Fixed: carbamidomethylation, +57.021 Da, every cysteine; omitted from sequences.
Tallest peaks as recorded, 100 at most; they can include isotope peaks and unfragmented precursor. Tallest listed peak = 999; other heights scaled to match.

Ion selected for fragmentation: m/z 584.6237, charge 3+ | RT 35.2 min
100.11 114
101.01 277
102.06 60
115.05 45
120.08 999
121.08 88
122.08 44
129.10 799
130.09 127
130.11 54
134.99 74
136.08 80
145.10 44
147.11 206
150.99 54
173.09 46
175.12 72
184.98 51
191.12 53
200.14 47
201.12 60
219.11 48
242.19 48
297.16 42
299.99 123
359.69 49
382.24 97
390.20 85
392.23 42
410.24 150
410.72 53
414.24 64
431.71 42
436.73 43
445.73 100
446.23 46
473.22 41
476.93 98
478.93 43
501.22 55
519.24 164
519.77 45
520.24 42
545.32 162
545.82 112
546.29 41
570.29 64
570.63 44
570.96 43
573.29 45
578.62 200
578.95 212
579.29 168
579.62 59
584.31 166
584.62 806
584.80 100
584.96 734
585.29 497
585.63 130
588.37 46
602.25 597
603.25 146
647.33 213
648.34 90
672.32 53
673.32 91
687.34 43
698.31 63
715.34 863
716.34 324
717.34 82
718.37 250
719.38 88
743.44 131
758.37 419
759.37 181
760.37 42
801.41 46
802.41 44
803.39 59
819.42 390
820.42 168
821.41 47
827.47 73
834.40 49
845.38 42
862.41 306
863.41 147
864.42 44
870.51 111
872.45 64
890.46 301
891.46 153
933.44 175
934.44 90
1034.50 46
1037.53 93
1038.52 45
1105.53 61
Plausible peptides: {"[+43.0058]-ASRDEIFATAKENEK": 0.99}
Mods: carbamylation on the N-terminus; Chemical formula: C73H118N22O28; Error: +0.4 ppm; Protein: Myosin-11 (MYH11, P35749); Measured neutral mass: 1750.849 Da; Order taken from the database: S2-D4, N13-E14
Interpreted peaks:
ion	m/z
imm. F	120.08
b6	715.34
precursor³⁺	584.62
y1-H2O	129.10
precursor³⁺ 13C	584.96
b5	602.25
precursor³⁺ 13C2	585.29
y7	819.42
b6 13C	716.34
b7	862.41
y8	890.46
y6	718.37
y5	647.33
precursor-H2O³⁺ 13C	578.95
y1	147.11
precursor-H2O³⁺	578.62
b8	933.44
precursor-H2O³⁺ 13C2	579.29
y7 13C	820.42
y4	519.24
y8 13C	891.46
b7 13C	863.41
b5 13C	603.25
precursor³⁺ 13C3	585.63
y1-NH3	130.09
y8²⁺	445.73
y9	1037.53
b12-NH3²⁺	673.32
y5 13C	648.34
b8 13C	934.44
imm. F 13C	121.08
y6 13C	719.38
y3	390.20
b6 13C2	717.34
y8-H2O	872.45
b6-NH3	698.31
b10	1105.53
imm. E	102.06
precursor-H2O³⁺ 13C3	579.62
b14²⁺	803.39
y4-H2O	501.22
y1-H2O 13C	130.11
int(FA-CO)	191.12
y6²⁺	359.69
int(FA)	219.11
int(AK)	200.14
y8²⁺ 13C	446.23
int(AT)	173.09
y7-H2O	801.41
b9	1034.50
b1	115.05
y9 13C	1038.52
int(AT-CO)	145.10
y7-H2O 13C	802.41
y8-H2O²⁺	436.73
a6	687.34
b7-NH3	845.38
b7²⁺	431.71
b4	473.22

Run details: The sample analysed here came from Homo sapiens. The sample: run type: fraction series; material: ureter tissue; clinical group: healthy; extract: whole tissue protein extract, OFFGel isoelectric focusing prefractionation, tryptic digest; method: Q Exactive, 120 min reversed-phase gradient, DDA; fraction: OFFGel fraction 3. Digestion enzyme: trypsin. The peptide ions were fragmented by HCD.